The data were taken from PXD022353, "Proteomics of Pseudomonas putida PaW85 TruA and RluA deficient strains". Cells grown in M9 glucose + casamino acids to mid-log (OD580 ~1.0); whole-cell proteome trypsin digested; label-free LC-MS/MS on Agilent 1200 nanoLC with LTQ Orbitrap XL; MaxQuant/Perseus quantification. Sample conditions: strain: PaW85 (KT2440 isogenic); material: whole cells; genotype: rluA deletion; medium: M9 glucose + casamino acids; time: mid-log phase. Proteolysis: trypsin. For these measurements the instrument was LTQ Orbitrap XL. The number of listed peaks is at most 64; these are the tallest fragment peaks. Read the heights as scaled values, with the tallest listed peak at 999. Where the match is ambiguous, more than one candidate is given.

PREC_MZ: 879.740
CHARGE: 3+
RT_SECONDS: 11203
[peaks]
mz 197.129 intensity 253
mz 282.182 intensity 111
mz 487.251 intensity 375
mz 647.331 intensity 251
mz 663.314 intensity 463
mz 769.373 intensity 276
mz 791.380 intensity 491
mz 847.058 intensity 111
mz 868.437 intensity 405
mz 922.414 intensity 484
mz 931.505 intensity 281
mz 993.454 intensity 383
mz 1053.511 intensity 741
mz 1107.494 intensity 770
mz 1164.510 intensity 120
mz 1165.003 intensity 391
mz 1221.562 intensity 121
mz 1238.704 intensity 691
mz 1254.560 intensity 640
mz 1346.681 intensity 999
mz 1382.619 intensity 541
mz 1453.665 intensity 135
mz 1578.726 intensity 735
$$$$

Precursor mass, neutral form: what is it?
Computed: 2636.198 Da. Method: (m/z − 1.00728) × 3.

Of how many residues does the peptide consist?
Residue count: 25.

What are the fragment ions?
| m/z | ion |
|---|---|
| 197.129 | b2 |
| 282.182 | int. PLA |
| 663.314 | y5 |
| 769.373 | b8 |
| 791.380 | y6 |
| 868.437 | b9 |
| 922.414 | y7 |
| 993.454 | y8 |
| 1053.511 | b11 |
| 1107.494 | y9 |
| 1164.510 | y22(2+) |
| 1254.560 | y10 |
| 1382.619 | y12 |
| 1453.665 | y13 |

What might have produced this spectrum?
VPLASGDEVGQMAGAFNAMQSTYHR [99%]

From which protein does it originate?
Methyl-accepting chemotaxis transducer (PP_2310, Q88KI0), residues 188 to 212.

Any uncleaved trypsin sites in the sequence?
It has none.

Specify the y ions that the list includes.
y5, y6, y7, y8, y9, y10, y12, y13 and y22.